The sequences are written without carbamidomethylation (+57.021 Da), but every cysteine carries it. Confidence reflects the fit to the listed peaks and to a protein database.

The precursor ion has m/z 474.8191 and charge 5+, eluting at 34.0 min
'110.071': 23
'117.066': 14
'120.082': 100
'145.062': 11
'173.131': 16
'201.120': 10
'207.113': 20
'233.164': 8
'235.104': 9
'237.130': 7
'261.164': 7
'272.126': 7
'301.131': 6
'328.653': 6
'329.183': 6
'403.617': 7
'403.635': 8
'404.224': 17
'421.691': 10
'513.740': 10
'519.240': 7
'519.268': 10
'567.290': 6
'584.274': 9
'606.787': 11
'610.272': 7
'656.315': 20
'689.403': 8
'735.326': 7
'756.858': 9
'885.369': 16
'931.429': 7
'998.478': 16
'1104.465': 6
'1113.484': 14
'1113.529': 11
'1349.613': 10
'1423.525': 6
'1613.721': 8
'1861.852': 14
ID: GSFSIQHTYHVDINDHDQTR
P(correct): 99%
Modifications: none
Chemical formula: C101H148N32O35
Calculated monoisotopic mass: 2369.0785 Da
Bond coverage: 11 of 19
Protein match: Semenogelin-2 (SEMG2, Q5U7N4)
Residues: 61-80
Species: Pan troglodytes
Precursor neutral mass: 2369.059 Da
Residues whose order the peaks leave open: G1-S2, F3-Q6, N14-D15, H16-D17, Q18-R20
Fragment assignments: Imm-F at 120.082, Imm-H at 110.071, y5 at 656.315, y3 at 404.224, y8 at 998.478, y7 at 885.369, a2 at 117.066, y15-NH3 at 1861.852, y9 at 1113.484, y18++ at 1113.529, b2 at 145.062, y10++ at 606.787, y11 at 1349.613, y12++ at 756.858, y14+++ at 584.274, y13 at 1613.721, y15-NH3++ at 931.429, y5++ at 328.653, int YH at 301.131, int SIQ at 329.183

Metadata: Species in the dataset: Pan troglodytes and Pongo pygmaeus. Recorded for this sample: material: seminal plasma. Proteolysis was carried out with trypsin. The spectra were recorded on Orbitrap Fusion.